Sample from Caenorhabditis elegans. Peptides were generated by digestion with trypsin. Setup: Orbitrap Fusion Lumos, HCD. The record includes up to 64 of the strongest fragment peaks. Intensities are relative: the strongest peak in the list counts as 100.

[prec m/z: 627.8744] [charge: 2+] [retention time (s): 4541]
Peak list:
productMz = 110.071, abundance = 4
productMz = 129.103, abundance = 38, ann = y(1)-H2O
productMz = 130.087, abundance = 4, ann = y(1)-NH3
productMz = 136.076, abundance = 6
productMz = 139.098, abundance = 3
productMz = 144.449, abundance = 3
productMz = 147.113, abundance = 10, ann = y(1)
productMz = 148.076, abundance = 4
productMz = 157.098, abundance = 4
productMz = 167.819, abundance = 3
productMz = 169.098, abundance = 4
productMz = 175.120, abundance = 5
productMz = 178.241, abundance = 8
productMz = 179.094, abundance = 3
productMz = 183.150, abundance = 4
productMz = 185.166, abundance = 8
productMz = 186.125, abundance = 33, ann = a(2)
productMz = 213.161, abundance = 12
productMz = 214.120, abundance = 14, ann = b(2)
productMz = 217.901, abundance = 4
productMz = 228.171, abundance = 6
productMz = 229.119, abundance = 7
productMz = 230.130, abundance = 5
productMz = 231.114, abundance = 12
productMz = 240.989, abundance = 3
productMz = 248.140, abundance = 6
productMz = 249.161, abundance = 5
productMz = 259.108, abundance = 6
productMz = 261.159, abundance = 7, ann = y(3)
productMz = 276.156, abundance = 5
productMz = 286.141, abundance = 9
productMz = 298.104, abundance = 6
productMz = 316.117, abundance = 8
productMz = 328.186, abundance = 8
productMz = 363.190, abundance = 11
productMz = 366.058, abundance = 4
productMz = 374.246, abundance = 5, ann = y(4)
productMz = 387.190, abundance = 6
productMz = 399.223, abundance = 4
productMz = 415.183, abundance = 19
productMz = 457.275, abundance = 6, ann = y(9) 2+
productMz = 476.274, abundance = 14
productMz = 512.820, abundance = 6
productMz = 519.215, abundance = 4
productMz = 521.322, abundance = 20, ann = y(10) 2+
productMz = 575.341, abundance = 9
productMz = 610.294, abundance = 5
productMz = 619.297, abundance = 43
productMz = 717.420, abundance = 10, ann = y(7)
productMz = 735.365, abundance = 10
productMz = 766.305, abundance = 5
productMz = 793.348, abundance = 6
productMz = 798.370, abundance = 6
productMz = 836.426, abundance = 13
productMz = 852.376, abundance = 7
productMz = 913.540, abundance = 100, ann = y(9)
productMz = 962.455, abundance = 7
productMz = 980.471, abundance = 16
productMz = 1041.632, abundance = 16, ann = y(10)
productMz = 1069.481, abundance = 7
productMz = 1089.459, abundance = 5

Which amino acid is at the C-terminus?
K (lysine).

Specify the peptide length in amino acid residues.
Residue count: 12.

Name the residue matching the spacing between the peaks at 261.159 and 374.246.
Spacing 113.087 -> leucine or isoleucine (L/I), residue mass 113.084.

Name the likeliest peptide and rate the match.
{"NVKPVTLELGGK": 0.99}
Looks chimeric with: QFGSTC[+57.0215]VLSEK (2+), giving y(2) 276.156, y(3) 363.190, y(4) 476.274, y(5) 575.341, y(7) 836.426